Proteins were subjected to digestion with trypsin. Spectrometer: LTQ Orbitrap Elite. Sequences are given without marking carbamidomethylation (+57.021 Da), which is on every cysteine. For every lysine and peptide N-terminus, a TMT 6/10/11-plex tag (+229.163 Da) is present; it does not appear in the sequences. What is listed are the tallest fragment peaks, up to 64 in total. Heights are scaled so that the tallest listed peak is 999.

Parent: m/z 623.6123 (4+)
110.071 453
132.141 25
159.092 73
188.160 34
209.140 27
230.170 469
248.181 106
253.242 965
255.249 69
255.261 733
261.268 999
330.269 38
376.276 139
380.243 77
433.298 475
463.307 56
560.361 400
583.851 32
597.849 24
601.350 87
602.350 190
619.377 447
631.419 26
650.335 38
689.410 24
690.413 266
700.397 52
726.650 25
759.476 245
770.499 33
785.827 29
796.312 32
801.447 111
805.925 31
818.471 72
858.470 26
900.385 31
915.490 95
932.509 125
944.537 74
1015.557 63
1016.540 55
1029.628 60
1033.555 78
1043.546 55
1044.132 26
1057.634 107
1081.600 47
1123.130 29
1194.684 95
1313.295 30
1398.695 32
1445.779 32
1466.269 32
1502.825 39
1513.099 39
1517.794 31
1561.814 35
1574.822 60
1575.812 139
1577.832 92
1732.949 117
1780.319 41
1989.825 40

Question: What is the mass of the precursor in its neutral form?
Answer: 2490.420 Da, from (m/z − 1.00728) × 4.

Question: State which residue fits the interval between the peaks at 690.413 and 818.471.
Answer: The residue mass of glutamine (Q) is 128.059, which matches the gap of 128.058.

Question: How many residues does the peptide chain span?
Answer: The peptide is 14 residues long.

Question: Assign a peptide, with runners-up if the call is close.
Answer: {"GKDPNKMTNQAWGK": "secure, 99%"}

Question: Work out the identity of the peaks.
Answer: y2 433.298, cleaved tag 230.170, y3 619.377, y4 690.413, b3 759.476, y3-NH3 602.350, y1 376.276, y6 932.509, y11 1732.949, y5-NH3 801.447, y6-NH3 915.490, b10^3+ 601.350, y7 1033.555, b3^2+ 380.243, imm(W) 159.092, y5 818.471, y7-H2O 1015.557, y7-NH3 1016.540, int. PNKM 700.397, y11-NH3^2+ 858.470

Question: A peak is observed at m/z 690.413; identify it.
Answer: mz=690.413; ion=y4; description=the last 4 residues (AWGK), charge 1+

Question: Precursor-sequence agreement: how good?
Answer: Against the calculated m/z of 623.6120, the error is +0.5 ppm.